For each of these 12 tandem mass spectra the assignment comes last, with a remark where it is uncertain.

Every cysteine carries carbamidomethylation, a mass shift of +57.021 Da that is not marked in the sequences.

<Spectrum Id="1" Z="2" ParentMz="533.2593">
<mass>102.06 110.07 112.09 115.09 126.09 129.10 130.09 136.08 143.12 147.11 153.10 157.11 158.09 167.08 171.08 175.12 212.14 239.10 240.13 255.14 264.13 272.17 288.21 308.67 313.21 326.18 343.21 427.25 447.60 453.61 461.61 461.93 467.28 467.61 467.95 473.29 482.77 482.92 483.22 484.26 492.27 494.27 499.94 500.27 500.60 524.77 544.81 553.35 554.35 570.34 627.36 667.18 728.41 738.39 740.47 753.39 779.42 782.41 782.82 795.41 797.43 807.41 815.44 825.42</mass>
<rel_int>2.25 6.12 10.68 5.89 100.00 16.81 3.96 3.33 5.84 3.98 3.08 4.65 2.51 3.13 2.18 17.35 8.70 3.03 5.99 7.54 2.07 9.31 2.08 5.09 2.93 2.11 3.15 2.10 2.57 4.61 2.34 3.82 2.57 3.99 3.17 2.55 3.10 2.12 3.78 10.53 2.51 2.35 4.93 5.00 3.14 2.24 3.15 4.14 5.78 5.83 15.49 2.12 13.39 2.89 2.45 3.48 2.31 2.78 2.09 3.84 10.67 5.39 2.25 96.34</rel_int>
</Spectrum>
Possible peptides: no peptide assigned

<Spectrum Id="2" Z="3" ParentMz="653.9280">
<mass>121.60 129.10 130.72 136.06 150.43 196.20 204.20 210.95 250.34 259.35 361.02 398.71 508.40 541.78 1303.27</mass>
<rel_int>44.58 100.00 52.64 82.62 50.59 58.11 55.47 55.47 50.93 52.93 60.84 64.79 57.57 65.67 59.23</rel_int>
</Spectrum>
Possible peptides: no reliable match

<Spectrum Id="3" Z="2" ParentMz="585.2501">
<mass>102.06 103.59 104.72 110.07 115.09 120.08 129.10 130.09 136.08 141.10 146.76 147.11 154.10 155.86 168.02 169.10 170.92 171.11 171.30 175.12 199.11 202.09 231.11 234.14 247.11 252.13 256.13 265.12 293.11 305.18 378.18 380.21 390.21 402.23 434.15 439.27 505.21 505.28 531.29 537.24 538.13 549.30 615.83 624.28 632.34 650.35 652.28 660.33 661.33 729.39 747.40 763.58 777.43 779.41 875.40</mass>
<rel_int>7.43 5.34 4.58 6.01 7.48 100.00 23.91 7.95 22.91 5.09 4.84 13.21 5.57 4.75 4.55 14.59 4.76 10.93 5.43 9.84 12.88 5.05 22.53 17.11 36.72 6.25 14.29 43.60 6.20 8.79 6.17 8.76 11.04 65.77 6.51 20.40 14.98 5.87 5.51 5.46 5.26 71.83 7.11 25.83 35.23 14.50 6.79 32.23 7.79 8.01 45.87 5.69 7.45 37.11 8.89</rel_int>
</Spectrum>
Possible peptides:
1) EYFT[Phospho]FPASK: 0.98
Chemical formula: C53H73N10O18P
Calculated monoisotopic mass: 1168.4842 Da
Mass error: +1.2 ppm
Bond coverage: 6 of 8
Residues whose order the peaks leave open: E1-Y2, F3-T4
Assigned peaks:
102.06 a_1
120.08 Imm-F
129.10 y_1-H2O
130.09 y_1-NH3
136.08 Imm-Y
141.10 PA-CO internal
147.11 y_1
169.10 PA internal
234.14 y_2
256.13 PAS internal
265.12 a_2
293.11 b_2
305.18 y_3
390.21 y_7-H3PO4^2
402.23 y_4
531.29 y_5-H2O
549.30 y_5
632.34 y_6-H3PO4
779.41 y_7-H3PO4

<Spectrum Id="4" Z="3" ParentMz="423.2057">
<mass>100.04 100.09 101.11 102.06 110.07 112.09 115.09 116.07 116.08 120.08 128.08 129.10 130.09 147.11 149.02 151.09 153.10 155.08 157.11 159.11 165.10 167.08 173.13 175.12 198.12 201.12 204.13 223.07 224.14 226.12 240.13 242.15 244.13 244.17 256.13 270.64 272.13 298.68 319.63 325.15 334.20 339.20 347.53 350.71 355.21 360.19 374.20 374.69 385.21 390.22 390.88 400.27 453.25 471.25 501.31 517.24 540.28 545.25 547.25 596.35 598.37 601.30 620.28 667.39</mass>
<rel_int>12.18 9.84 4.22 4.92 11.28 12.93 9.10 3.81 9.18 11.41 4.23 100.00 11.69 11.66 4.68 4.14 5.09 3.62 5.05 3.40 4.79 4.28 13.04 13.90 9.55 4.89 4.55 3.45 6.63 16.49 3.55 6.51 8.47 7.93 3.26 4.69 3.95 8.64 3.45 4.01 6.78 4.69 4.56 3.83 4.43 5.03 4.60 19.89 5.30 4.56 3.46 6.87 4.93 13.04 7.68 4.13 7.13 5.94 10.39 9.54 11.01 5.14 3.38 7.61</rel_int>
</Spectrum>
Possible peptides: no peptide assigned

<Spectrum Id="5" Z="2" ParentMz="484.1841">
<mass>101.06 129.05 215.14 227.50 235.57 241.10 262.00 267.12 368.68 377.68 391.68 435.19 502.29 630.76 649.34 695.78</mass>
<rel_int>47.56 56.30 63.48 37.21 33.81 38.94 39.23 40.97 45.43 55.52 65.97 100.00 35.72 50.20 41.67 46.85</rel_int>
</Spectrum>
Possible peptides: unassigned

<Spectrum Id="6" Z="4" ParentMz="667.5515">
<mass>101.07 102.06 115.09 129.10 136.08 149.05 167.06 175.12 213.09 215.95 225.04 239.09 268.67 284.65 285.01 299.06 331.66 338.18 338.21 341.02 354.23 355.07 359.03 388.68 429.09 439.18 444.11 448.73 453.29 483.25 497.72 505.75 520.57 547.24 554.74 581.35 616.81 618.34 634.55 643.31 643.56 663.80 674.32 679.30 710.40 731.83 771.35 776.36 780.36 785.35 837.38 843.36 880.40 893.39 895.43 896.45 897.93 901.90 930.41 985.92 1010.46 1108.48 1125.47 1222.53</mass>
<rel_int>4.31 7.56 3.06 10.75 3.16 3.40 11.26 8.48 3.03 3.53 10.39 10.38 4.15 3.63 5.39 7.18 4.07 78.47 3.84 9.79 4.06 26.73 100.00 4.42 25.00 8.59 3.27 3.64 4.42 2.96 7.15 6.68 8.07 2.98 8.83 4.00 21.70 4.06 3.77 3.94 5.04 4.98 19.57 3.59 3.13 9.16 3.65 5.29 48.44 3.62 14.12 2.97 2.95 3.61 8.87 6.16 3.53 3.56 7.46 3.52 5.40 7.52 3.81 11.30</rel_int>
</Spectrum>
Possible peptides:
1) KRS[Phospho]VQEGENPDDGVRGSPPEDYR: 0.99
Chemical formula: C106H168N35O44P
Calculated monoisotopic mass: 2666.1722 Da
Mass error: +1.8 ppm
Bond coverage: 10 of 22
Residues whose order the peaks leave open: K1-E6, G13-S17, P18-D21
Assigned peaks:
101.07 Imm-Q
102.06 Imm-E
136.08 Imm-Y
175.12 y_1
213.09 PD internal
331.66 b_5-NH3^2
338.18 y_2
354.23 b_3-H3PO4
388.68 y_6^2
439.18 PPED internal
448.73 b_8-H3PO4^2
453.29 b_4-H3PO4
497.72 b_8^2
505.75 b_9-H3PO4^2
520.57 y_14^3
554.74 b_9^2
581.35 b_5-H3PO4
616.81 y_11^2
674.32 y_12^2
710.40 b_6-H3PO4
731.83 y_13^2
771.35 y_14-H2O^2
776.36 y_6
780.36 y_14^2
837.38 y_15^2
893.39 y_16-NH3^2
901.90 y_16^2
930.41 y_17^2
1108.48 b_9

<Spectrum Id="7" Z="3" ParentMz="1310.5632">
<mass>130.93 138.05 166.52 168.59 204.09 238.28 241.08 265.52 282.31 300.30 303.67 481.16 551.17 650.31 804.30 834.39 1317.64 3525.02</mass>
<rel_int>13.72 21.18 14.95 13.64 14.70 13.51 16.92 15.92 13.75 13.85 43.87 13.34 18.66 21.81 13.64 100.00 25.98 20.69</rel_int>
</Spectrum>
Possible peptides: unassigned

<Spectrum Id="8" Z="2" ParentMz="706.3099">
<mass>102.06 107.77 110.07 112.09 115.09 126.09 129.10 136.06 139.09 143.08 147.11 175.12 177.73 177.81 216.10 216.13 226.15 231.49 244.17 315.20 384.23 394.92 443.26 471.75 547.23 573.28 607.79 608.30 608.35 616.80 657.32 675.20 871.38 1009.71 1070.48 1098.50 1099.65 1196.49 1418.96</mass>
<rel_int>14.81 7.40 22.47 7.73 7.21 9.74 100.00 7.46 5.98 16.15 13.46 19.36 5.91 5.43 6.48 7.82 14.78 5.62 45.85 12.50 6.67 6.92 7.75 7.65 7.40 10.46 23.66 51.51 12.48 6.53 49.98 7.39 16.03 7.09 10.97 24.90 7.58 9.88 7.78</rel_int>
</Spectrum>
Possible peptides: none found

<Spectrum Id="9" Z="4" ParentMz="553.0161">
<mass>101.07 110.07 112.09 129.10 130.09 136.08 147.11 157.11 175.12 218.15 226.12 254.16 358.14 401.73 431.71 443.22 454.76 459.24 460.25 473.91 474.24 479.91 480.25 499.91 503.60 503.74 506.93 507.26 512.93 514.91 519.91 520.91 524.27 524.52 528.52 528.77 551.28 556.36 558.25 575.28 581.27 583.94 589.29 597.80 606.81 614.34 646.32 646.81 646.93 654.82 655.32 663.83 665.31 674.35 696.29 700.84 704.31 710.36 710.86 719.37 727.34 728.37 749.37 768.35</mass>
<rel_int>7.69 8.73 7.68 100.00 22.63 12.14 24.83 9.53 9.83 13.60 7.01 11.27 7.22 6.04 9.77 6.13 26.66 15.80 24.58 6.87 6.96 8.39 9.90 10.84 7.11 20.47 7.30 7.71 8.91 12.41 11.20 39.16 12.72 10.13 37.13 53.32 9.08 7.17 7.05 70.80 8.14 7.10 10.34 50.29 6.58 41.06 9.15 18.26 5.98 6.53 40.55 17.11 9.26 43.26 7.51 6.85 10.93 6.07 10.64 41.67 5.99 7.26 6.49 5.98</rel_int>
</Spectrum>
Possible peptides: no peptide assigned

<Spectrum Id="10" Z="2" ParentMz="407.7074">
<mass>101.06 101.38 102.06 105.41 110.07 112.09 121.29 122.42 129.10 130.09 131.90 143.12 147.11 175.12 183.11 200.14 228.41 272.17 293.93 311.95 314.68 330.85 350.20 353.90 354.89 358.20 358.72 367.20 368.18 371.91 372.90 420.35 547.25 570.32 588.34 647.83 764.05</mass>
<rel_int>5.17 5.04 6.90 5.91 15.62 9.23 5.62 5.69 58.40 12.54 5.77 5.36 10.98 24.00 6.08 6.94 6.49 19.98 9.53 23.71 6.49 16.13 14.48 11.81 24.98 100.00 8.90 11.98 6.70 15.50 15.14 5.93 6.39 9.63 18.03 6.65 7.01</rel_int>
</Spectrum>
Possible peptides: not identified

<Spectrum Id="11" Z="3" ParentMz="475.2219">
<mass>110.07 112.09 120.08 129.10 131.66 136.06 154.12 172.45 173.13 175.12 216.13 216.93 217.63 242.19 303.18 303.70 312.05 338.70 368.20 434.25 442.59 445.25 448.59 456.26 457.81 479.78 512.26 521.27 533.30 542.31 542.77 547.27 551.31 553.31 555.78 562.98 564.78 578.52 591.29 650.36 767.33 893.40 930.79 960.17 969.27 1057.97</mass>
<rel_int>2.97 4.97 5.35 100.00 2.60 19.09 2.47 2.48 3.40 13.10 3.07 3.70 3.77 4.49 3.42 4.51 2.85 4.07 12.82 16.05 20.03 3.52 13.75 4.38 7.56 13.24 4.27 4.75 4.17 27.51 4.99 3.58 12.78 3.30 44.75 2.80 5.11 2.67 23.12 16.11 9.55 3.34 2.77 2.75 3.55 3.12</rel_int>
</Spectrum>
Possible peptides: no peptide assigned

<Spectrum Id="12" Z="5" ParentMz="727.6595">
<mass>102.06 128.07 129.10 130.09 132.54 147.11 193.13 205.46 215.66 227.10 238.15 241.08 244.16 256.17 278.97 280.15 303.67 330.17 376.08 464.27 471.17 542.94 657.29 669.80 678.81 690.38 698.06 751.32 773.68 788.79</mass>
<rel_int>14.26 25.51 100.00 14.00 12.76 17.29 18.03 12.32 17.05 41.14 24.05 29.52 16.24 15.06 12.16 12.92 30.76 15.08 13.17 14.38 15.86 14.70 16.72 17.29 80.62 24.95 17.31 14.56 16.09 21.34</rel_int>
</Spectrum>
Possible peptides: no peptide assigned

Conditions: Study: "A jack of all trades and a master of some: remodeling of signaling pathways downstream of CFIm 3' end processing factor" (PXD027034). In terms of species, the sample is from Homo sapiens. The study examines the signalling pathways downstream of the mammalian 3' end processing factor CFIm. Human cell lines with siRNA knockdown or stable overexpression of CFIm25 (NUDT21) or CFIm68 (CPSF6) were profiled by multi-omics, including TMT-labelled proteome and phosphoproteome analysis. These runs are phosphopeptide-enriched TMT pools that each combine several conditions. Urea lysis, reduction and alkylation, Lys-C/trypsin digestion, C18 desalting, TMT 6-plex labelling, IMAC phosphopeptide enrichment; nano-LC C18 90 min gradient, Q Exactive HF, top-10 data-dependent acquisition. Spectrometer: Q Exactive HF.